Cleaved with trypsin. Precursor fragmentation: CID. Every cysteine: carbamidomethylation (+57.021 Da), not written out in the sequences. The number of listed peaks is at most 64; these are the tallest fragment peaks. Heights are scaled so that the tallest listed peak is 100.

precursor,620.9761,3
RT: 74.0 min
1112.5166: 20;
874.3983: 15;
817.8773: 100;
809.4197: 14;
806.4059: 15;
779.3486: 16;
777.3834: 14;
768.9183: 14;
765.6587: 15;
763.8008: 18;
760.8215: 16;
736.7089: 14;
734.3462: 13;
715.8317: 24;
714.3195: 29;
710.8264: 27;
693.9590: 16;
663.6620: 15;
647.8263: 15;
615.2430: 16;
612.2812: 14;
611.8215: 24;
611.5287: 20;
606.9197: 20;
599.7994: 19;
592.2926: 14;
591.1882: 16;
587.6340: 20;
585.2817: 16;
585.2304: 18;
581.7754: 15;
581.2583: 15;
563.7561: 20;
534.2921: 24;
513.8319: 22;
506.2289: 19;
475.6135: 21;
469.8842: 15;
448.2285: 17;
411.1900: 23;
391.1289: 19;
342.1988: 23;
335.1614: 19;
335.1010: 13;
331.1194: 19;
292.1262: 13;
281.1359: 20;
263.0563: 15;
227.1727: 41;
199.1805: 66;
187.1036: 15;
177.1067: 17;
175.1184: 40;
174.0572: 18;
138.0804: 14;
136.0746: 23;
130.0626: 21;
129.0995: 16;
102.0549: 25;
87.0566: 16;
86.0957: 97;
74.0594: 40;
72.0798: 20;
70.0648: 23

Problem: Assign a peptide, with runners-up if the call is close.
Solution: {"LLDVGGGHGLYAMELCR": 0.99}

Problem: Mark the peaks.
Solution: y1 175.1184, y3 448.2285, y6 779.3486, y9 1112.5166, y13++ 710.8264, y15++ 817.8773, y16++ 874.3983, b2 227.1727, b3 342.1988, b9 806.4059, a2 199.1805, imm V 72.0798, imm L/I 86.0957, imm E 102.0549, imm Y 136.0746

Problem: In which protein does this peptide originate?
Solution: Methyltransferase (HFX_5127, I3R9Q1), residues 182 to 198; it is shared, with other genes numbering 1.

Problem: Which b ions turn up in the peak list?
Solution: b2, b3 and b9.

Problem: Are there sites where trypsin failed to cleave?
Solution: No missed cleavages.

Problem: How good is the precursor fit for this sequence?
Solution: Against the calculated m/z of 620.9747, the error is +2.3 ppm.